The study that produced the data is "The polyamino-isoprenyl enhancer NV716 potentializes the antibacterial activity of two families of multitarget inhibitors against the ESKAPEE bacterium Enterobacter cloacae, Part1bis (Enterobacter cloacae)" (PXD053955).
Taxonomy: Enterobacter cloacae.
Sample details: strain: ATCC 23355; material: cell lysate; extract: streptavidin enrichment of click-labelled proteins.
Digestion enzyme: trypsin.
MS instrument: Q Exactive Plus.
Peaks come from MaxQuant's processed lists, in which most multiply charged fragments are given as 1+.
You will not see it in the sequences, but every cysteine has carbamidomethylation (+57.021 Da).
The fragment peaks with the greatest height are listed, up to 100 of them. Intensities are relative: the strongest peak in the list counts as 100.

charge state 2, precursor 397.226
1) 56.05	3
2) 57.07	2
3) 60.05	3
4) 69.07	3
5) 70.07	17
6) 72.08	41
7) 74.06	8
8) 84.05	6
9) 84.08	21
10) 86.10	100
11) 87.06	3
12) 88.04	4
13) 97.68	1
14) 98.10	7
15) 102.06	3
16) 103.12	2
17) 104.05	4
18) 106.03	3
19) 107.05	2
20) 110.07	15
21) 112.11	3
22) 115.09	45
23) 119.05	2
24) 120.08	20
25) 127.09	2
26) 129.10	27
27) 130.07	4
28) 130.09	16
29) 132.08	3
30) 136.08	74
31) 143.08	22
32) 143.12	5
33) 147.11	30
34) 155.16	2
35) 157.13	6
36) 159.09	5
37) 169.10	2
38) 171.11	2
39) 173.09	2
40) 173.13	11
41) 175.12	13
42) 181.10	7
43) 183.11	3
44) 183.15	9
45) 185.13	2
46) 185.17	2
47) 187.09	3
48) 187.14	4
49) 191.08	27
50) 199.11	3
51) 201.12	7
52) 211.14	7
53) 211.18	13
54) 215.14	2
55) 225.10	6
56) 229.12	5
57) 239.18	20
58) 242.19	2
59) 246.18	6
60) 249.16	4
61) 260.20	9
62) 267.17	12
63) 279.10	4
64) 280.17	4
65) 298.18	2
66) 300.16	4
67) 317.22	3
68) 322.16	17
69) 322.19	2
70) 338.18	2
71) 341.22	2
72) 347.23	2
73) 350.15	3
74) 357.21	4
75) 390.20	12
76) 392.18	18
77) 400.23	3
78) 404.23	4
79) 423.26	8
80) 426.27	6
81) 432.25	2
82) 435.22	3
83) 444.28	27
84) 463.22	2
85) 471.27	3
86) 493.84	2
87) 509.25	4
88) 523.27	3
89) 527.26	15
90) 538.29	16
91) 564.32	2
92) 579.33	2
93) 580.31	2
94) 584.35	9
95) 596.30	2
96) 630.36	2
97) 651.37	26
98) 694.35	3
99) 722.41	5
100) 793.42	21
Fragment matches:
84.08  imm(K-NH3)
86.10  imm(L/I)
88.04  imm(D)
115.09  a2
129.10  y1-H2O
130.09  y1-NH3
136.08  imm(Y)
143.08  b2
147.11  y1
242.19  y2-H2O
260.20  y2
300.16  internal ALD
392.18  internal LDY
423.26  y3
463.22  internal ALDY
538.29  y4
651.37  y5
722.41  y6
Possible sequences:
#1 AALDYIK: 0.99
Modified residues: none; Monoisotopic mass: 792.4382 Da; Matched intensity: 45%; Protein match: Adenylosuccinate synthetase (purA, A0A144JD77); Location: 409-415; Organism: Enterobacter cloacae; Measured neutral mass: 792.437 Da; Peptide ends: one end was not made by the enzyme